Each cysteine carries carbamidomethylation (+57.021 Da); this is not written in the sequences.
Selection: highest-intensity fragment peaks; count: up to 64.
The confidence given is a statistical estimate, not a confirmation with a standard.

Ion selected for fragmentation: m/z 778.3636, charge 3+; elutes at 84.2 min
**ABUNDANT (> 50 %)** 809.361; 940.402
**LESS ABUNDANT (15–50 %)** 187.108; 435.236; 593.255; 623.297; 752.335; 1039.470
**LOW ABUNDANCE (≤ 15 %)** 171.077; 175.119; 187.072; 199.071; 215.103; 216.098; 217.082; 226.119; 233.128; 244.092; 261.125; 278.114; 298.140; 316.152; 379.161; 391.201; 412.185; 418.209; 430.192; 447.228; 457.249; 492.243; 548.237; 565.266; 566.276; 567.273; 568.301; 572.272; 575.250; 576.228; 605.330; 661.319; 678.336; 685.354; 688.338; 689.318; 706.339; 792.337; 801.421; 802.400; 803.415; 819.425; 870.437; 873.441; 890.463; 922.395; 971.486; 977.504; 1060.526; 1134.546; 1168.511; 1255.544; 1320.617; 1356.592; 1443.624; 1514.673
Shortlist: {"DVTNYLIASTSEVMGEGMPYR": "very strong"}
Modifications: none
Monoisotopic mass: 2332.0715 Da
Explained intensity: 87%
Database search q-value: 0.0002
Explained peaks: 175.119: y1, 187.072: int(GE), 187.108: a2, 199.071: int(SE-18), 215.103: b2, 216.098: int(TN), 217.082: int(SE), 233.128: int(PY-28), 244.092: int(GEG), 261.125: int(PY), 278.114: int(NY), 298.140: b3-18, 316.152: b3, 379.161: int(TNY), 412.185: b4-18, 418.209: y3-17, 430.192: b4, 435.236: y3, 492.243: int(TNYL), 565.266: a5, 566.276: y4, 575.250: b5-18, 576.228: b5-17, 593.255: b5, 623.297: y5, 689.318: b6-17, 706.339: b6, 752.335: y6, 792.337: y7-17, 801.421: b7-18, 802.400: b7-17, 809.361: y7, 819.425: b7, 873.441: b8-17, 890.463: b8, 922.395: y8-18, 940.402: y8, 1039.470: y9, 1060.526: b10-18, 1168.511: y10, 1255.544: y11, 1356.592: y12, 1443.624: y13, 1514.673: y14

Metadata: Organism of origin: Segatella baroniae B14. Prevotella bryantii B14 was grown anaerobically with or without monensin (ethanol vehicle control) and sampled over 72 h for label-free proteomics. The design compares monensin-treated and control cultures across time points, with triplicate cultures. Protein digestion was performed with trypsin. Fragmentation by HCD; spectra measured on Q Exactive HF.